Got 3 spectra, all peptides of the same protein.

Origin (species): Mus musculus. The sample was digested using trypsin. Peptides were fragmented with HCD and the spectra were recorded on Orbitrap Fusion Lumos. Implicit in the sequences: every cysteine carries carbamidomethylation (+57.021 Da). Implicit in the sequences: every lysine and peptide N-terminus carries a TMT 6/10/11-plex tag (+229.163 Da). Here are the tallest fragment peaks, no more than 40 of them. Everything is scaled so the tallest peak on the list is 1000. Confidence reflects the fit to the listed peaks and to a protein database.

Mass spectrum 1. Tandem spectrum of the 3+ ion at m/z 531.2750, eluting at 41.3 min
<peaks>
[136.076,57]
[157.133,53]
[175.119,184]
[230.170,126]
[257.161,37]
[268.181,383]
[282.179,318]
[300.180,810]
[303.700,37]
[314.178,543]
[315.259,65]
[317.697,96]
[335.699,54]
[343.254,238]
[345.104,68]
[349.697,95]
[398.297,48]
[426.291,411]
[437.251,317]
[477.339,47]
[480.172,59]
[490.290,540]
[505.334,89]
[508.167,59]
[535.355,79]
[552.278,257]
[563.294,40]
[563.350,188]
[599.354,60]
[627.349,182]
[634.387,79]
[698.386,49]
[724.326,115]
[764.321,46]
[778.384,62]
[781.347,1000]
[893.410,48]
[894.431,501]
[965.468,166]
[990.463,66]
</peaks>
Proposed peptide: LM[+15.9949]HAIGGDDYVR (confidence 99%)
Assigned peaks:
<peaks>
[136.076,57] immonium Y
[157.133,53] none
[175.119,184] y1
[230.170,126] whole tag
[257.161,37] y2-NH3
[268.181,383] none
[282.179,318] none
[300.180,810] none
[303.700,37] none
[314.178,543] b3++
[315.259,65] a1
[317.697,96] none
[335.699,54] none
[343.254,238] b1
[345.104,68] int. GGDD
[349.697,95] b4++
[398.297,48] none
[426.291,411] b2-CH4SO
[437.251,317] y3
[477.339,47] none
[480.172,59] none
[490.290,540] b2
[505.334,89] none
[508.167,59] none
[535.355,79] none
[552.278,257] y4
[563.294,40] none
[563.350,188] b3-CH4SO
[599.354,60] a3
[627.349,182] b3
[634.387,79] b4-CH4SO
[698.386,49] b4
[724.326,115] y6
[764.321,46] y7-NH3
[778.384,62] none
[781.347,1000] y7
[893.410,48] none
[894.431,501] y8
[965.468,166] y9
[990.463,66] none
</peaks>

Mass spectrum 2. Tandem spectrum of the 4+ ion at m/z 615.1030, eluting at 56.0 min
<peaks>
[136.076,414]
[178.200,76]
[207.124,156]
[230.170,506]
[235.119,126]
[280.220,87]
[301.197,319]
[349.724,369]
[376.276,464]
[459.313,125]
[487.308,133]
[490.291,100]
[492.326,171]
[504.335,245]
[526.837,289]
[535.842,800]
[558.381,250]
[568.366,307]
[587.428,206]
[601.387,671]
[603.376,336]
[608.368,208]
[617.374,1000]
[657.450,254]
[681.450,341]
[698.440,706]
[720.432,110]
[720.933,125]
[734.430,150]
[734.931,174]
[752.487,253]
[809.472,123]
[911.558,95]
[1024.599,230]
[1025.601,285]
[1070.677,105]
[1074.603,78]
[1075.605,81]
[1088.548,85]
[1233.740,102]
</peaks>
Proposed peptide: KPWLSYPHYEPPQK (confidence 99%)
Assigned peaks:
<peaks>
[136.076,414] immonium Y
[178.200,76] none
[207.124,156] int. PH-CO
[230.170,506] whole tag
[235.119,126] int. PH
[280.220,87] none
[301.197,319] y3++
[349.724,369] y4++
[376.276,464] y1
[459.313,125] none
[487.308,133] y2-NH3
[490.291,100] none
[492.326,171] b4++
[504.335,245] y2
[526.837,289] b5-H2O++
[535.842,800] b5++
[558.381,250] none
[568.366,307] none
[587.428,206] b1
[601.387,671] y3
[603.376,336] none
[608.368,208] b6-H2O++
[617.374,1000] b6++
[657.450,254] none
[681.450,341] none
[698.440,706] y4
[720.432,110] none
[720.933,125] none
[734.430,150] b8++
[734.931,174] b8++ isotope
[752.487,253] none
[809.472,123] y5-H2O
[911.558,95] none
[1024.599,230] none
[1025.601,285] none
[1070.677,105] b5
[1074.603,78] none
[1075.605,81] none
[1088.548,85] none
[1233.740,102] b6
</peaks>

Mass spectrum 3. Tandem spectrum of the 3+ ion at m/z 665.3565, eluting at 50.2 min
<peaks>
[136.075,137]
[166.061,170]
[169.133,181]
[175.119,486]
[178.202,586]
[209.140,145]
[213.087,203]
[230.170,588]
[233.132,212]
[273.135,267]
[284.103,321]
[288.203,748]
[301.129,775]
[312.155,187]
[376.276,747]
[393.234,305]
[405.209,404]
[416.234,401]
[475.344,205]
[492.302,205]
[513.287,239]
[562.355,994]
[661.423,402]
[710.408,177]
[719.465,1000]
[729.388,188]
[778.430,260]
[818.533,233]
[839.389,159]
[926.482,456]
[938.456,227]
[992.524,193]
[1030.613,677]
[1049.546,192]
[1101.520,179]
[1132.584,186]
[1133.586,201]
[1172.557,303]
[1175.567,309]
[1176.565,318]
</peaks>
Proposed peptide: EGPPPAVDGM[+15.9949]HVWK (confidence 99%)
Assigned peaks:
<peaks>
[136.075,137] none
[166.061,170] none
[169.133,181] none
[175.119,486] none
[178.202,586] none
[209.140,145] none
[213.087,203] none
[230.170,588] whole tag
[233.132,212] none
[273.135,267] none
[284.103,321] none
[288.203,748] none
[301.129,775] none
[312.155,187] none
[376.276,747] y1
[393.234,305] none
[405.209,404] none
[416.234,401] b2
[475.344,205] none
[492.302,205] none
[513.287,239] b3
[562.355,994] y2
[661.423,402] y3
[710.408,177] none
[719.465,1000] none
[729.388,188] none
[778.430,260] b6
[818.533,233] none
[839.389,159] none
[926.482,456] none
[938.456,227] none
[992.524,193] b8
[1030.613,677] none
[1049.546,192] b9
[1101.520,179] none
[1132.584,186] b10-CH4SO
[1133.586,201] b10-CH4SO isotope
[1172.557,303] none
[1175.567,309] none
[1176.565,318] none
</peaks>

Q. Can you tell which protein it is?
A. Prenylcysteine oxidase 1 (Pcyox1, Q9CQF9).

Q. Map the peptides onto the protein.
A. LMHAIGGDDYVR (182-193), EGPPPAVDGMHVWK (393-406), KPWLSYPHYEPPQK (431-444).

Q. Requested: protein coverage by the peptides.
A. The peptides include 40 of the 505 residues of the protein (8%).